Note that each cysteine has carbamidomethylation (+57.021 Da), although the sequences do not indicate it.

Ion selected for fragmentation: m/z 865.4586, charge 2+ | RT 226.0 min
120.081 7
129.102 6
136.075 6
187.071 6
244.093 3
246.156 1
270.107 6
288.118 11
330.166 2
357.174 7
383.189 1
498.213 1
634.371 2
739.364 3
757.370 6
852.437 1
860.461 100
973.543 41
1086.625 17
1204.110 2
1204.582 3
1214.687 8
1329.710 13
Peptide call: GETLDQLLPEAFAVAR
Match confidence: 50%
Runners-up: GETLDQILPEAFAVAR, probability 50%
Measured neutral mass: 1728.903 Da
Ions assigned under the best match:
| m/z | ion |
|---|---|
| 120.081 | imm F |
| 187.071 | b2 |
| 244.093 | internal DQ |
| 246.156 | y2 |
| 270.107 | b3-H2O |
| 288.118 | b3 |
| 330.166 | internal TLD |
| 357.174 | internal LDQ |
| 383.189 | b4-H2O |
| 498.213 | b5-H2O |
| 634.371 | y6 |
| 739.364 | b7-H2O |
| 757.370 | b7 |
| 852.437 | b8-H2O |
| 860.461 | y8 |
| 973.543 | y9 |
| 1086.625 | y10 |
| 1214.687 | y11 |
| 1329.710 | y12 |

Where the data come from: Species sampled: Pseudomonas putida KT2440. Sample conditions: strain: PaW85 (KT2440 isogenic); material: whole cells; genotype: wild type; medium: M9 glucose + casamino acids; time: mid-log phase. The proteins were cleaved with trypsin. The instrument in this experiment was LTQ Orbitrap XL.